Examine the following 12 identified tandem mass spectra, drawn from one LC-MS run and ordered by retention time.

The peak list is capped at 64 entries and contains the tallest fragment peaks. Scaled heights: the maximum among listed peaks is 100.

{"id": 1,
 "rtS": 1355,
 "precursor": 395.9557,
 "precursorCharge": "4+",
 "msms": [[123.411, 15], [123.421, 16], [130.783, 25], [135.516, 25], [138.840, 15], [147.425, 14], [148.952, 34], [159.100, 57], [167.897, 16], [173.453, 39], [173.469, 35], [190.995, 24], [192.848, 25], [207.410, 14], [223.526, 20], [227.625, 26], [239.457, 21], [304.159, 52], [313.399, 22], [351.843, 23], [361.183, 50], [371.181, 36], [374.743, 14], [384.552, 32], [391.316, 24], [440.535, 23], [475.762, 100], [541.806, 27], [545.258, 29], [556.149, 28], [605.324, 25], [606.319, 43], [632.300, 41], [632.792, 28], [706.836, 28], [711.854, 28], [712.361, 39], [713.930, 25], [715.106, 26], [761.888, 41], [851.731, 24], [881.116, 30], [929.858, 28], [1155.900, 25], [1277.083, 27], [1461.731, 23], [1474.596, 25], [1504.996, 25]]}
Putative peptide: GTQGSPSKPKPEDPR, 99%
Formula: C66H109N21O24 | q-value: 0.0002
Peaks accounted for:
- z1 +R, 159.100
- z3 +DP, 371.181
- z8++, 475.762
- c3 +GTQ, 304.159
- c4 +G, 361.183
- c6 +SP, 545.258
- c7 +S, 632.300
- c11++, 541.806
- c12++ +E, 606.319
- c14++ +DP, 712.361

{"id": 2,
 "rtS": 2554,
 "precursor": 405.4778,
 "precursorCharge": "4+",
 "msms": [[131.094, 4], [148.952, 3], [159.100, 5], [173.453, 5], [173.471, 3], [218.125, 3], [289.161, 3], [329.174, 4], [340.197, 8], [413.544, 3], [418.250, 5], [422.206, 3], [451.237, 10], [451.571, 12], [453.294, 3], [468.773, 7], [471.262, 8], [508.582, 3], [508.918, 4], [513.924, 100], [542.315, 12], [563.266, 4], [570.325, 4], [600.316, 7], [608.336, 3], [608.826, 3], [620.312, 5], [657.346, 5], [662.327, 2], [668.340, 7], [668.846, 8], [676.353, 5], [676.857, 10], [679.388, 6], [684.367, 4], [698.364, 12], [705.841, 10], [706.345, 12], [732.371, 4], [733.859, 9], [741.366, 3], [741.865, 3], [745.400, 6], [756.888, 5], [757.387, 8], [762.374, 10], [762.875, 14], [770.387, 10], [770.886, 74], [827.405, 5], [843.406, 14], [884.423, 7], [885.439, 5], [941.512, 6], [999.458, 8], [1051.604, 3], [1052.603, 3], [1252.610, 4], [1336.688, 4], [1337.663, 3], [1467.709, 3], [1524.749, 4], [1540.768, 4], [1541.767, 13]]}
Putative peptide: STLPPGNTREPKPPK, 90%
Formula: C71H119N21O22 | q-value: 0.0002
Peaks accounted for:
- z1 +K, 131.094
- z4 +KPP, 453.294
- z6 +EP, 679.388
- z6++, 340.197
- z7++ +R, 418.250
- z8++ +T, 468.773
- c6, 570.325
- c7 +N, 684.367
- c9 +TR, 941.512
- c9++, 471.262
- c14++, 745.400

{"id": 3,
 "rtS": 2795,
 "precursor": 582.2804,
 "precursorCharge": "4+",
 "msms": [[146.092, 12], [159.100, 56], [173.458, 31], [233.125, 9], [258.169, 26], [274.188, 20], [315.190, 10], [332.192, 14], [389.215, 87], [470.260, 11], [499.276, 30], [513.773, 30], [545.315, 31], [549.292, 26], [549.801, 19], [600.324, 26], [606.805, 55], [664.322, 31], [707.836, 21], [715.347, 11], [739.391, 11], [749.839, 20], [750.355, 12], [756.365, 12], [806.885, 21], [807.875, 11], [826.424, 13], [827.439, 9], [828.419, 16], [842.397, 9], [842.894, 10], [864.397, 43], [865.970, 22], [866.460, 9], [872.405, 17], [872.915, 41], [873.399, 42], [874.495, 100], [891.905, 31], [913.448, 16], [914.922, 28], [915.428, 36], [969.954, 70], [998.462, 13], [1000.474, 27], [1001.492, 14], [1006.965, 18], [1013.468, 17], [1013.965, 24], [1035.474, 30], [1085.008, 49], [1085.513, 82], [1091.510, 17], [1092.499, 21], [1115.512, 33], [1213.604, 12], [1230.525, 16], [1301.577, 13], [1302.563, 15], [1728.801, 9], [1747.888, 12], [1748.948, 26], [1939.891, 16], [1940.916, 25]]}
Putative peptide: QSVGRHGSLSADDSTPDTSPGVR, 99%
Formula: C93H152N32O38 | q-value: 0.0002
Peaks accounted for:
- y2 +VR, 274.188
- y8, 828.419
- z1 +R, 159.100
- z2 +V, 258.169
- z3 +G, 315.190
- z5 +SP, 499.276
- z6 +T, 600.324
- z7 +D, 715.347
- z9 +TP, 913.448
- z10 +S, 1000.474
- z11 +D, 1115.512
- z12 +D, 1230.525
- z13 +A, 1301.577
- z18++, 891.905
- z19++ +R, 969.954
- z20++ +G, 998.462
- z22++ +SV, 1091.510
- c1 +Q, 146.092
- c2 +S, 233.125
- c3 +V, 332.192
- c4 +G, 389.215
- c5 +R, 545.315
- c7 +HG, 739.391
- c8 +S, 826.424
- c9++ +L, 470.260
- c10++ +S, 513.773
- c11++ +A, 549.292
- c12++ +D, 606.805
- c13++ +D, 664.322
- c14++ +S, 707.836
- c16++ +TP, 806.885
- c17++ +D, 864.397
- c18++ +T, 914.922
- c20++ +SP, 1006.965
- c21++ +G, 1035.474
- c22++ +V, 1085.008
- z10+H, 1001.492
- c18++ iso1, 915.428
- c22++ iso1, 1085.513

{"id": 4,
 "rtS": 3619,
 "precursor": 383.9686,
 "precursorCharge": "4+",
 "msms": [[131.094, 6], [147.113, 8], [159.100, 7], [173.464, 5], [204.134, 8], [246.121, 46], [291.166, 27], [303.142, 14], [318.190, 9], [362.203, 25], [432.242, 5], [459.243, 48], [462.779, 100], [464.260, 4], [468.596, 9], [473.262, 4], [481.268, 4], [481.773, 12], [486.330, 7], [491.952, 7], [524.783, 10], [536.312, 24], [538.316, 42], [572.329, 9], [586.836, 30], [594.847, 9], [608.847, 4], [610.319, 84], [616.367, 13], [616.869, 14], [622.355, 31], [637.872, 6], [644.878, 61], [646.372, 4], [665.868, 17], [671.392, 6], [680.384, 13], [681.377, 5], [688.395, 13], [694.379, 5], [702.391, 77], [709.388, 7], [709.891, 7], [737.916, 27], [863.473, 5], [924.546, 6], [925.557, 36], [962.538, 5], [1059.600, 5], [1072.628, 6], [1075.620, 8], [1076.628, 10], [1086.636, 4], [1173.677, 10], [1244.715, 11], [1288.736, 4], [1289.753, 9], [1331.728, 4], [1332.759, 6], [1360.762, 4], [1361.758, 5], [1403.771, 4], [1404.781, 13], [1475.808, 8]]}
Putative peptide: VSSATFRPVIRGDK, 99%
Formula: C67H113N21O20 | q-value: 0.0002
Peaks accounted for:
- y1 +K, 147.113
- z1 +K, 131.094
- z2 +D, 246.121
- z3 +G, 303.142
- z4 +R, 459.243
- z5 +I, 572.329
- z6 +V, 671.392
- z8 +RP, 924.546
- z8++, 462.779
- z9++ +F, 536.312
- z10++ +T, 586.836
- z11++ +A, 622.355
- z12++ +S, 665.868
- z13++ +S, 709.388
- z13+++, 473.262
- c2 +VS, 204.134
- c3 +S, 291.166
- c4 +A, 362.203
- c6 +TF, 610.319
- c8 +RP, 863.473
- c8++, 432.242
- c9 +V, 962.538
- c9++, 481.773
- c10 +I, 1075.620
- c10++, 538.316
- c11++ +R, 616.367
- c12 +G, 1288.736
- c12++, 644.878
- c13 +D, 1403.771
- c13++, 702.391
- c13+++, 468.596
- z8+H, 925.557
- z9+H, 1072.628
- z10+H, 1173.677
- z11+H, 1244.715
- c11++ iso1, 616.869
- z13++ iso1, 709.891
- c10 iso1, 1076.628

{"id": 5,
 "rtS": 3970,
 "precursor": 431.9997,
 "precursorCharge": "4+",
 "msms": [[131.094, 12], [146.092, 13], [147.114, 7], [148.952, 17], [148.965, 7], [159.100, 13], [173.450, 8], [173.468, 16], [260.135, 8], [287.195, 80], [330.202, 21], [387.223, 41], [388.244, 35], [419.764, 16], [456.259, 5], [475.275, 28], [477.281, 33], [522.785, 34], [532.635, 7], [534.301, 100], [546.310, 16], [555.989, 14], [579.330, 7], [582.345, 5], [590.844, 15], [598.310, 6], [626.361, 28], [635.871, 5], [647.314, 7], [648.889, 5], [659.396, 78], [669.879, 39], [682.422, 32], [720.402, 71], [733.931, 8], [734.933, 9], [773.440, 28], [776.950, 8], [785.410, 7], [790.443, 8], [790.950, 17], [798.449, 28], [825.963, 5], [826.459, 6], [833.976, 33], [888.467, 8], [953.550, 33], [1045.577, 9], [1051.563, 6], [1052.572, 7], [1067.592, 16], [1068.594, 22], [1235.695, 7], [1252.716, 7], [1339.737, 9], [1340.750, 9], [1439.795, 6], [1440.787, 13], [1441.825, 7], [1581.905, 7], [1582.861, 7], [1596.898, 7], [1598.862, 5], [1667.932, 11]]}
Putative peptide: QNVPIIRDNLASTRK, 99%
Formula: C73H129N25O23 | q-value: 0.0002
Peaks accounted for:
- y1 +K, 147.114
- z1 +K, 131.094
- z2 +R, 287.195
- z3 +T, 388.244
- z4 +S, 475.275
- z5 +A, 546.310
- z6 +L, 659.396
- z6++, 330.202
- z7 +N, 773.440
- z7++, 387.223
- z8 +D, 888.467
- z9++ +R, 522.785
- z10++ +I, 579.330
- z11++ +I, 635.871
- z13++ +VP, 733.931
- z14++ +N, 790.950
- c1 +Q, 146.092
- c2 +N, 260.135
- c4 +VP, 456.259
- c6 +II, 682.422
- c7++ +R, 419.764
- c8 +D, 953.550
- c8++, 477.281
- c9 +N, 1067.592
- c9++, 534.301
- c10++ +L, 590.844
- c11++ +A, 626.361
- c12++ +S, 669.879
- c13 +T, 1439.795
- c13++, 720.402
- c14++ +R, 798.449
- c14+++, 532.635
- z9+H, 1045.577
- z14+H, 1581.905

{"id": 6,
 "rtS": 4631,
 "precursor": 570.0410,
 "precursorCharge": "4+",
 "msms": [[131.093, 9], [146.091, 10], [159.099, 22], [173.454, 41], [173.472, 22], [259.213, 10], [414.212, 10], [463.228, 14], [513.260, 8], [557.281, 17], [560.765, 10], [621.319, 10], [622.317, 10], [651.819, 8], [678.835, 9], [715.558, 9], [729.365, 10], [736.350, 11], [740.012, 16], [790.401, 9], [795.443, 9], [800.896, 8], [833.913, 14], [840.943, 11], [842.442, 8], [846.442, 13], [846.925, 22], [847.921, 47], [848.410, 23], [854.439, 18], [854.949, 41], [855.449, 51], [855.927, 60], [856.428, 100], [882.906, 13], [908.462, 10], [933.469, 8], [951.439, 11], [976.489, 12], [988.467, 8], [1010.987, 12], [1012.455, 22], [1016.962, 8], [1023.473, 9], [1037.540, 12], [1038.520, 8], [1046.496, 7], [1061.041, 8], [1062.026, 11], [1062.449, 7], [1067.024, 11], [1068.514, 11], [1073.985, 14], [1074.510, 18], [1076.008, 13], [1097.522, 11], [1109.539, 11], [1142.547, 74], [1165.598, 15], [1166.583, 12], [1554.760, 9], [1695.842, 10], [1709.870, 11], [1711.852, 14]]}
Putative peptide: QYPGRPYPHQDNIPALEPGK, 90%
Formula: C103H153N29O30 | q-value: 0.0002
Peaks accounted for:
- z1 +K, 131.093
- z4 +EPG, 414.212
- z10, 1037.540
- z11 +Q, 1165.598
- z12++ +H, 651.819
- z16++, 908.462
- z19++ +YPG, 1067.024
- c1 +Q, 146.091
- c4 +YPG, 463.228
- c8, 976.489
- c9++ +H, 557.281
- c10++ +Q, 621.319
- c11++ +D, 678.835
- c16+++, 622.317

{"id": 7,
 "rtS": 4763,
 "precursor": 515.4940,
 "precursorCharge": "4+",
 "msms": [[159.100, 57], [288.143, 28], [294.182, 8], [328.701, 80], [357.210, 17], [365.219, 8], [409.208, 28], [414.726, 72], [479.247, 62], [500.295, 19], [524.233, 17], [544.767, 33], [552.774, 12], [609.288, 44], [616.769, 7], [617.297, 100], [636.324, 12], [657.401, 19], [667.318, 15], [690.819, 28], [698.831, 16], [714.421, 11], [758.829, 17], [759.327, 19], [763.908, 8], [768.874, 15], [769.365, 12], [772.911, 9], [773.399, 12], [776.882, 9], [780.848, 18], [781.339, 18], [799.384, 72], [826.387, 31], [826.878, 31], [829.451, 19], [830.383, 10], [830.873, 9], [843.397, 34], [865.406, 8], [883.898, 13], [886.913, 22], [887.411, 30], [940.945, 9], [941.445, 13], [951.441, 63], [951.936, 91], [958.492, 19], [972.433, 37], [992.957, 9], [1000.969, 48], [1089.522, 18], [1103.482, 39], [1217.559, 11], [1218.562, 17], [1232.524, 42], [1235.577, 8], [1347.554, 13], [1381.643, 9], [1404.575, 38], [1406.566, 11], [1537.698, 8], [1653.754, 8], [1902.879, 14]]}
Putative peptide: YLDDRYEMEDGRVIER, 99%
Formula: C87H135N25O31S | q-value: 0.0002
Peaks accounted for:
- z1 +R, 159.100
- z2 +E, 288.143
- z4 +VI, 500.295
- z5++ +R, 328.701
- z6++ +G, 357.210
- z7++ +D, 414.726
- z8++ +E, 479.247
- z9++ +M, 544.767
- z10 +E, 1217.559
- z10++, 609.288
- z11++ +Y, 690.819
- z12++ +R, 768.874
- z13++ +D, 826.387
- z14++ +D, 883.898
- c2 +YL, 294.182
- c3 +D, 409.208
- c4 +D, 524.233
- c6 +RY, 843.397
- c7 +E, 972.433
- c8 +M, 1103.482
- c9 +E, 1232.524
- c9++, 616.769
- c10 +D, 1347.554
- c11 +G, 1404.575
- c12++ +R, 780.848
- c13++ +V, 830.383
- c14++ +I, 886.913
- c15++ +E, 951.441
- z5+H, 657.401
- z6+H, 714.421
- z7+H, 829.451
- z8+H, 958.492
- z11+H, 1381.643
- c14++ iso1, 887.411
- c15++ iso1, 951.936

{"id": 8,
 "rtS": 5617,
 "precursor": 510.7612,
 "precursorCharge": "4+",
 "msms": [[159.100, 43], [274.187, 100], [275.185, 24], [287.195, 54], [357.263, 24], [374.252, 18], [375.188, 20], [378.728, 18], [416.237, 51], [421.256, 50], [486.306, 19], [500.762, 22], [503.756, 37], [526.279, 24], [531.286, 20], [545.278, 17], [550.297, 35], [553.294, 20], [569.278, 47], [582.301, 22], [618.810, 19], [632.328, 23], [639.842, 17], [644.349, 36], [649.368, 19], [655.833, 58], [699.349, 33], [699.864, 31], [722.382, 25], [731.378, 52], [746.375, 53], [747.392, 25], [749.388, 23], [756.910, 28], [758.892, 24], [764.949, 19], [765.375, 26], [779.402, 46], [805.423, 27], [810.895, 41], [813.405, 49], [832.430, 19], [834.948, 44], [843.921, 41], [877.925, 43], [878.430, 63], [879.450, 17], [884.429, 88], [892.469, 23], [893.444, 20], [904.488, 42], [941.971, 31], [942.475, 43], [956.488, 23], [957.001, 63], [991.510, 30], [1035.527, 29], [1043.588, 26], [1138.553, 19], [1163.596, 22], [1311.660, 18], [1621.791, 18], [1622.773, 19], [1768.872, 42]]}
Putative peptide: QKFETPGVMQFSVEEKR, 99%
Formula: C90H142N24O28S | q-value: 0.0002
Peaks accounted for:
- z1 +R, 159.100
- z2 +K, 287.195
- z3 +E, 416.237
- z4 +E, 545.278
- z5 +V, 644.349
- z6 +S, 731.378
- z8++ +QF, 503.756
- z9++ +M, 569.278
- z10++ +V, 618.810
- z13++ +TPG, 746.375
- z14++ +E, 810.895
- z15++ +F, 884.429
- c2 +QK, 274.187
- c3 +F, 421.256
- c4 +E, 550.297
- c7 +TPG, 805.423
- c8 +V, 904.488
- c9 +M, 1035.527
- c10 +Q, 1163.596
- c10++, 582.301
- c11++ +F, 655.833
- c12++ +S, 699.349
- c14++ +VE, 813.405
- c15++ +E, 877.925
- c16++ +K, 941.971
- z9+H, 1138.553
- z14+H, 1621.791
- c6-H, 747.392
- c15++ iso1, 878.430
- c16++ iso1, 942.475

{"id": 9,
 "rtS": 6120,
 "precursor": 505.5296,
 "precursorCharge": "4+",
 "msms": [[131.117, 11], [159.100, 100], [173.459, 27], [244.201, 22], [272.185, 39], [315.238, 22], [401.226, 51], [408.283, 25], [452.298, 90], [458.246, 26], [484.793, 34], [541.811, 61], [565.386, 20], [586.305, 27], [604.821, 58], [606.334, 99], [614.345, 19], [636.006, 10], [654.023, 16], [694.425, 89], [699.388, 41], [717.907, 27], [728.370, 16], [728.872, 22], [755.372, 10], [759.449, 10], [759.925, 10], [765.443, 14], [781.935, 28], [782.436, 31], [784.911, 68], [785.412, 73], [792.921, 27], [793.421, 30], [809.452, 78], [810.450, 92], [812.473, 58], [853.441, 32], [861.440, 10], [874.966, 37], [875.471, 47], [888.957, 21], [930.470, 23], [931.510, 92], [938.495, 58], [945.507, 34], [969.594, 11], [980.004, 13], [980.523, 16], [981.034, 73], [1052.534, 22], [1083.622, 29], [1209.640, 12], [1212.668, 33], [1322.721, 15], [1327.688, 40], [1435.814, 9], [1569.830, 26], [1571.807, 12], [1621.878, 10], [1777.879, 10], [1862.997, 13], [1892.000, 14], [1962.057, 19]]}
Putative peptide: ILAHLEDENRILQGELR, 99%
Formula: C87H147N27O28 | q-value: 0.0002
Peaks accounted for:
- z1 +R, 159.100
- z2 +L, 272.185
- z3 +E, 401.226
- z4 +G, 458.246
- z5 +Q, 586.305
- z6 +L, 699.388
- z7 +I, 812.473
- z8++ +R, 484.793
- z9++ +N, 541.811
- z10++ +E, 606.334
- z12++ +ED, 728.370
- z13++ +L, 784.911
- z14++ +H, 853.441
- z15++ +A, 888.957
- z16++ +L, 945.507
- c1 +I, 131.117
- c2 +L, 244.201
- c3 +A, 315.238
- c4 +H, 452.298
- c5 +L, 565.386
- c6 +E, 694.425
- c7 +D, 809.452
- c8 +E, 938.495
- c9 +N, 1052.534
- c10++ +R, 604.821
- c12++ +IL, 717.907
- c13++ +Q, 781.935
- c14++ +G, 810.450
- c15++ +E, 874.966
- c16++ +L, 931.510
- z9+H, 1083.622
- z10+H, 1212.668
- z11+H, 1327.688
- z13+H, 1569.830
- z12++ iso1, 728.872
- c13++ iso1, 782.436
- z13++ iso1, 785.412
- c15++ iso1, 875.471

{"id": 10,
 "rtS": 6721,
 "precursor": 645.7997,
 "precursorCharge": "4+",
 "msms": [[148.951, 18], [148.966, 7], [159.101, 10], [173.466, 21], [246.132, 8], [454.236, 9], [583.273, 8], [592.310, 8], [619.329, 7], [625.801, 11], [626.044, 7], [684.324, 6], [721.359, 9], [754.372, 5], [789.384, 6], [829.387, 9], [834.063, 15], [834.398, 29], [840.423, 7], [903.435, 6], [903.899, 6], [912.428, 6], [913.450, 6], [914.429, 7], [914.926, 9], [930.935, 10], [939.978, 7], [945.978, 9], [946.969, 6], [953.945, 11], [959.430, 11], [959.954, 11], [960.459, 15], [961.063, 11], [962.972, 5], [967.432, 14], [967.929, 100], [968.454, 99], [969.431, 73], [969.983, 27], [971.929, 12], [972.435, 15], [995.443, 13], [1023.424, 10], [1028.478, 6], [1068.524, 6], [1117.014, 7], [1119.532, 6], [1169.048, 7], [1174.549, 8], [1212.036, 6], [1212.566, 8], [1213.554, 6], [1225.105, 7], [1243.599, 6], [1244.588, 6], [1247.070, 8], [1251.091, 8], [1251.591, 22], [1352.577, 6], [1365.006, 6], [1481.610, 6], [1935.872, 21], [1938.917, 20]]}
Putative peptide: FANIEEDTPSYHRSYDFFVSR, 90%
Formula: C117H162N30O37 | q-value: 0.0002
Peaks accounted for:
- z1 +R, 159.101
- z2 +S, 246.132
- z6, 754.372
- z15++, 930.935
- z16++ +E, 995.443
- c5, 592.310
- c6 +E, 721.359
- c13++, 789.384
- c15++ +SY, 914.429
- c16++ +D, 971.929
- c20++, 1212.036
- c15++ iso1, 914.926
- c16++ iso1, 972.435

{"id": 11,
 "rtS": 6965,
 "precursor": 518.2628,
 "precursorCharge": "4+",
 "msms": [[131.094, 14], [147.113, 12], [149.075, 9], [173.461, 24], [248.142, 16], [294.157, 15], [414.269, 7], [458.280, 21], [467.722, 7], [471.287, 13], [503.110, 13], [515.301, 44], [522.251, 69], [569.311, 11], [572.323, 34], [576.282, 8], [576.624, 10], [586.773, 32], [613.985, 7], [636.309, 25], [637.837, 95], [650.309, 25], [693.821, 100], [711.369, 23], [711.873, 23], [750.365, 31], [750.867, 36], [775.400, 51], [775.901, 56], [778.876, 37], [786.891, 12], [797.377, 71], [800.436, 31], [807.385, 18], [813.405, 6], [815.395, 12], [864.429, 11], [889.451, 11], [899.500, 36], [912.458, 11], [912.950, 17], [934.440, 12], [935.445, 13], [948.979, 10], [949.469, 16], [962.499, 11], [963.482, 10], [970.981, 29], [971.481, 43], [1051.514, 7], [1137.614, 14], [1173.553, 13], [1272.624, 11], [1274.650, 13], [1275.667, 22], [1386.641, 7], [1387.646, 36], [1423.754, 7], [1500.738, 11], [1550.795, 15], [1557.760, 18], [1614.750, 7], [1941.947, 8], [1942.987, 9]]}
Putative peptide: MVIPGGIDVHTHFQMPYK, 99%
Formula: C95H144N24O24S2 | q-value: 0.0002
Peaks accounted for:
- y1 +K, 147.113
- z1 +K, 131.094
- z2 +Y, 294.157
- z4 +MP, 522.251
- z5 +Q, 650.309
- z6 +F, 797.377
- z7 +H, 934.440
- z7++, 467.722
- z9++ +HT, 586.773
- z10++ +V, 636.309
- z11 +D, 1386.641
- z11++, 693.821
- z12++ +I, 750.365
- z13++ +G, 778.876
- z14++ +G, 807.385
- z16++ +IP, 912.458
- c1 +M, 149.075
- c2 +V, 248.142
- c4 +IP, 458.280
- c5 +G, 515.301
- c6 +G, 572.323
- c8 +ID, 800.436
- c9 +V, 899.500
- c11 +HT, 1137.614
- c11++, 569.311
- c12++ +H, 637.837
- c13++ +F, 711.369
- c14++ +Q, 775.400
- c16++ +MP, 889.451
- c17++ +Y, 970.981
- z7+H, 935.445
- z9+H, 1173.553
- z10+H, 1272.624
- z11+H, 1387.646
- z12+H, 1500.738
- z13+H, 1557.760
- c13++ iso1, 711.873
- z12++ iso1, 750.867
- c14++ iso1, 775.901
- c17++ iso1, 971.481

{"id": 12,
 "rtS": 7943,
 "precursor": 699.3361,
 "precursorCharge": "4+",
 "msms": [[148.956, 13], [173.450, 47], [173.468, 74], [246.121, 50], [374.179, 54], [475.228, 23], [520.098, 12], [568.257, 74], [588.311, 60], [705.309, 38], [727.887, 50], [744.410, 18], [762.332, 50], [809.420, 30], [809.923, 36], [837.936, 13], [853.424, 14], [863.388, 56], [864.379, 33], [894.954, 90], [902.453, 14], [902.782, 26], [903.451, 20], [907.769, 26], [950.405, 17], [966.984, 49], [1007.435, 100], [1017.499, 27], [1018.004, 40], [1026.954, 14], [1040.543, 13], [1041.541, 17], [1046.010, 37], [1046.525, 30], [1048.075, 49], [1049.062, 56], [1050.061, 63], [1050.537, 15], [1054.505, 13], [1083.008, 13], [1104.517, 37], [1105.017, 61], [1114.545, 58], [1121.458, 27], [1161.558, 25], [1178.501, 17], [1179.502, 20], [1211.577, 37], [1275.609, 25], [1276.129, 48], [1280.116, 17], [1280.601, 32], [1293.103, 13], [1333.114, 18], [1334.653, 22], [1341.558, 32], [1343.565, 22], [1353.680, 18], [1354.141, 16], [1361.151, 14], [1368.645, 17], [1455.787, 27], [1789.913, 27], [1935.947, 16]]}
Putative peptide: GYGIC[Carbamidomethyl]HGTSGNGYSFLSLYRLTQDK, 99%
Formula: C123H184N34O39S | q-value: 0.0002
Peaks accounted for:
- z2 +DK, 246.121
- z3 +Q, 374.179
- z4 +T, 475.228
- z5 +L, 588.311
- z6 +R, 744.410
- z12++, 727.887
- z13++ +Y, 809.420
- z14++ +G, 837.936
- z15++ +N, 894.954
- z17++ +SG, 966.984
- z18++ +T, 1017.499
- z19++ +G, 1046.010
- z20++ +H, 1114.545
- z23+++ +GIC[Carbamidomethyl], 853.424
- z24++ +Y, 1361.151
- z24+++, 907.769
- c5, 568.257
- c6 +H, 705.309
- c7 +G, 762.332
- c8 +T, 863.388
- c9 +S, 950.405
- c10 +G, 1007.435
- c11 +N, 1121.458
- c12 +G, 1178.501
- c13 +Y, 1341.558
- c20++, 1104.517
- c22++ +LT, 1211.577
- c23++ +Q, 1275.609
- c24++ +D, 1333.114
- z12+H, 1455.787
- z15+H, 1789.913
- z13++ iso1, 809.923
- z18++ iso1, 1018.004
- c20++ iso1, 1105.017
- c12 iso1, 1179.502

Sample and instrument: Sample organism: Mus musculus. Sample details: run type: fraction series; strain: C57BL/6; material: hippocampus; extract: synaptosome fraction; treatment: DSSO cross-linking; fraction: SCX fraction 19. Proteins were digested with trypsin. Run on LTQ Orbitrap Elite, fragmented with ETD.